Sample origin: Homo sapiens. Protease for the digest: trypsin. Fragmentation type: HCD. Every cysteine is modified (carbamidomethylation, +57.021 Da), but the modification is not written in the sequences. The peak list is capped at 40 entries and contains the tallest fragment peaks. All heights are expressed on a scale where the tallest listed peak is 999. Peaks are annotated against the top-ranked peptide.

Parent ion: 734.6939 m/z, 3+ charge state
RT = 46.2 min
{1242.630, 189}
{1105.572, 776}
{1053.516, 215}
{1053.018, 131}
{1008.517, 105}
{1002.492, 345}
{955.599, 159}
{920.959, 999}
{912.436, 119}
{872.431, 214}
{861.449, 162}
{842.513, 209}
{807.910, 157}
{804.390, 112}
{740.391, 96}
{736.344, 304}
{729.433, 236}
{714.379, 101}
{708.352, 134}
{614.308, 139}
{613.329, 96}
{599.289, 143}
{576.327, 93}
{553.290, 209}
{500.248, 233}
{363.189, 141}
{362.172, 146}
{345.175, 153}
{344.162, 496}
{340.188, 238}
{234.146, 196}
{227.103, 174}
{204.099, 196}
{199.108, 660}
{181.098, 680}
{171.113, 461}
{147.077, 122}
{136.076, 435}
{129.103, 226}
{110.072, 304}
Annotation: y2 +SK (234.146), y3 +E (363.189), y4 +H (500.248), y5 +L (613.329), y6 +T (714.379), y7 +F (861.449), y8 +F (1008.517), y9 +P (1105.572), y9++ (553.290), y10 +H (1242.630), y13++ +LMQ (807.910), y14++ +E (872.431), y15++ +P (920.959), y15+++ (614.308), y16++ +Y (1002.492), y17++ +T (1053.018), b2 +PT (199.108), b3 +Y (362.172), y1-H2O (129.103), y3-H2O (345.175), b2-H2O (181.098), b3-H2O (344.162), b12-NH3++ (736.344), a2 (171.113), internal PE (227.103), internal PEL (340.188), internal PELMQ (599.289), Imm-H (110.072), Imm-Y (136.076), y17++ iso1 (1053.516)
ID: PTYPELMQHPFFTLHESK (0.99)
Mods: none
Monoisotopic mass: 2201.0616 Da
Intensity explained: 86%
Backbone bonds with an ion: 14 of 17
Source protein: Dual specificity mitogen-activated protein kinase kinase 6 (MAP2K6, P52564)
Taxon: Homo sapiens
Order not shown by the fragments: L6-Q8, S17-K18